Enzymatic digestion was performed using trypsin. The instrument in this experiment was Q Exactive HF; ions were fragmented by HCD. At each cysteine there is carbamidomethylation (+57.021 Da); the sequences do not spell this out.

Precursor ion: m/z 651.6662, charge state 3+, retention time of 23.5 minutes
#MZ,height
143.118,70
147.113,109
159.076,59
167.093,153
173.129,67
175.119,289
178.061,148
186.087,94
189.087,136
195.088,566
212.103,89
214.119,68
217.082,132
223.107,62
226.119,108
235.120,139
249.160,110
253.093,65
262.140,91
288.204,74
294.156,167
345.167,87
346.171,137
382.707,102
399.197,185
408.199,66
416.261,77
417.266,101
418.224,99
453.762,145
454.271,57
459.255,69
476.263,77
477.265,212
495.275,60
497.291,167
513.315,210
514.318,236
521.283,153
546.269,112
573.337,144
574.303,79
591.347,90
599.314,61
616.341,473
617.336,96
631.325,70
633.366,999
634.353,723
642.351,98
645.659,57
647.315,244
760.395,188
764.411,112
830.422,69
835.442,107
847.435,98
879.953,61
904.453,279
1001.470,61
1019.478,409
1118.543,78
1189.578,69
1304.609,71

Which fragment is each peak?
147.11 y1 +K | 262.14 y2 +D | 399.20 y3 +H | 546.27 y4 +F | 647.32 y5 +T | 760.40 y6 +I | 847.44 y7 +S | 904.45 y8 +G | 1019.48 y9 +D | 1118.54 y10 +V | 1189.58 y11 +A | 1304.61 y12 +D | 830.42 y15 2+ +NLK | 879.95 y16 2+ +V | 195.09 b2 +GH | 294.16 b3 +V | 408.20 b4 +N | 521.28 b5 +L | 764.41 b7 +KD | 382.71 b7 2+ | 835.44 b8 +A | 418.22 b8 2+ | 1001.47 y9-H2O | 167.09 a2 | 645.66 parent-H2O 3+

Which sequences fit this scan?
GHVNLKDAVDGSITFHDK (0.99)

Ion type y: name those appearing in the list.
y1, y2, y3, y4, y5, y6, y7, y8, y9, y10, y11, y12, y15 and y16.

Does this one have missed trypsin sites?
1 found, after K6.

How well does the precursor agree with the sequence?
Theoretical m/z 651.6657; mass error +0.8 ppm.